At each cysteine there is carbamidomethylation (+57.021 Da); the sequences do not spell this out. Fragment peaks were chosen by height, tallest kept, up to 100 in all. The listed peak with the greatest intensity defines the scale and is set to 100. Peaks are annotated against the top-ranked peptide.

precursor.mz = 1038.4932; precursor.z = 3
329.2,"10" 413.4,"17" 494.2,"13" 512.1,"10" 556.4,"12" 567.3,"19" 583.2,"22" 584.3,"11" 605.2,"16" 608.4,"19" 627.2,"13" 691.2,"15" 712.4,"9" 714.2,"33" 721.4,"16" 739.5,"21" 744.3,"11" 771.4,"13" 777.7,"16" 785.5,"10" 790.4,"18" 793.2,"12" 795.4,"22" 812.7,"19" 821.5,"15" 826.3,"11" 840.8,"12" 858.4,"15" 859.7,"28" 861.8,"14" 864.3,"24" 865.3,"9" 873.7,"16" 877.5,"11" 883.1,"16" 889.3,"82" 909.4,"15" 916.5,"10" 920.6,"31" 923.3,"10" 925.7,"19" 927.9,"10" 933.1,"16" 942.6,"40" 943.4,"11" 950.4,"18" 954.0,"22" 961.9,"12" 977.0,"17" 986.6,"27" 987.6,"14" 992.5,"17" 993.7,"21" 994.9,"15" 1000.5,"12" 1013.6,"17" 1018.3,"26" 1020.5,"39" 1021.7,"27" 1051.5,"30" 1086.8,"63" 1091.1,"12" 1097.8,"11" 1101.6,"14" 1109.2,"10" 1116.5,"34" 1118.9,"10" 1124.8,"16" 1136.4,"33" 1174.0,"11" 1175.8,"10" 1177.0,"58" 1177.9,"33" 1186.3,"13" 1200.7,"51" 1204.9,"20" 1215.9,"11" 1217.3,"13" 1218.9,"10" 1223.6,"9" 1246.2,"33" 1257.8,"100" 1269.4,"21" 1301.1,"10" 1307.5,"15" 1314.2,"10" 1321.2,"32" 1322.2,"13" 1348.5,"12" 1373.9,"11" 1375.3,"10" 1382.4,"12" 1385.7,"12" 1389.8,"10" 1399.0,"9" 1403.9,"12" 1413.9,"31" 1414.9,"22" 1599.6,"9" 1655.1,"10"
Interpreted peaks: 413.4 y3 +HTR, 858.4 y7, 986.6 y9 +AG, 1101.6 y10 +D, 771.4 y14^2+, 1086.8 y20^2+, 1136.4 y21^2+ +V, 1200.7 y22^2+ +E, 1321.2 y24^2+ +QL, 714.2 b7, 942.6 b9 +EV, 1013.6 b10 +A, 950.4 b18^2+, 1177.0 b23-H2O^2+, 1413.9 y26^2+ or y13, 943.4 b9 isotope, 987.6 y9 isotope
Likeliest peptide: GETGQQLEVACSQALQAQIDAGNVTMHTR
Conf.: 0.99
Runners-up: none
Modified residues: only the fixed ones; Theoretical neutral mass: 3112.4666 Da; Error: -2.8 ppm; Share of listed intensity explained: 25%; Bonds covered: 11 of 28; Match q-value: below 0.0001; Source protein: Succinate dehydrogenase (sdhA, A0A9X5LTU8); Residues: 173-201; Precursor neutral mass: 3112.458 Da; Residues the ladder does not order: G1-Q5, Q6-L7, C11-L15, Q16-Q18, A21-G22, N23-M26, H27-R29

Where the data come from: Sample from Cutibacterium granulosum DSM 20700. The digesting enzyme was trypsin. Instrument: Orbitrap Fusion Lumos, CID. Fragment m/z values are accurate only to about 0.5.